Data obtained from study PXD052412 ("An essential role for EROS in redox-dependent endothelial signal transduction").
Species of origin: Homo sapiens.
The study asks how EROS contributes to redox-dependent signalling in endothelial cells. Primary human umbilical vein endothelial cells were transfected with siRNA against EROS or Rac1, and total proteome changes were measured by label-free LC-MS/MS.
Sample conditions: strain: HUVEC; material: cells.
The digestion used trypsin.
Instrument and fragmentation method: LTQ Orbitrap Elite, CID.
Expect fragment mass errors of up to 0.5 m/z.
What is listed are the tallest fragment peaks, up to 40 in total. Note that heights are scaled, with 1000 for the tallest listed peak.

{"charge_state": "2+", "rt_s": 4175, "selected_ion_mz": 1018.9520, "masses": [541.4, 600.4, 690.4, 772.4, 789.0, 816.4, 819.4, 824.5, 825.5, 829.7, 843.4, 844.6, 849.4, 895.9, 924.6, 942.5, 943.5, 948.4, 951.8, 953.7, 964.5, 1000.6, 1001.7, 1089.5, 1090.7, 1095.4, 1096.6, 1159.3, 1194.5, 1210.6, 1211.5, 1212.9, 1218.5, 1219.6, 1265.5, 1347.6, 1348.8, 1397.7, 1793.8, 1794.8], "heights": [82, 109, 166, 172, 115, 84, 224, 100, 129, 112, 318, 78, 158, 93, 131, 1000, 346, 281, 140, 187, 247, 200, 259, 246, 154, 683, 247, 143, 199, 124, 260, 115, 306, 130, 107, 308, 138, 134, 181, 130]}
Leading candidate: DKPSGDTAAVFEEGGDVDDL 0.99
PTMs: none
Chemical formula: C85H129N21O37
Calculated monoisotopic mass: 2035.8858 Da
Bonds covered: 10 of 19
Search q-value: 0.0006
From protein: X-ray repair cross-complementing protein 5 (XRCC5, P13010)
Position in protein: 709-728
Precursor neutral mass: 2035.889 Da
Peptide ends: one end was not made by the enzyme
Residues whose order the peaks leave open: D1-K2, P3-D6, T7-A8, G14-D16, V17-D18, D19-L20
Fragment matches:
m/z 600.4: b6
m/z 690.4: y7
m/z 772.4: b8
m/z 789.0: b16^2
m/z 819.4: y8
m/z 825.5: b9-H2O
m/z 843.4: b9
m/z 844.6: b9 isotope
m/z 895.9: b18^2
m/z 942.5: b10
m/z 943.5: b10 isotope
m/z 948.4: y9
m/z 1089.5: b11
m/z 1090.7: b11 isotope
m/z 1095.4: y10
m/z 1096.6: y10 isotope
m/z 1194.5: y11
m/z 1218.5: b12
m/z 1219.6: b12 isotope
m/z 1265.5: y12
m/z 1347.6: b13
m/z 1348.8: b13 isotope
m/z 1793.8: y18
m/z 1794.8: y18 isotope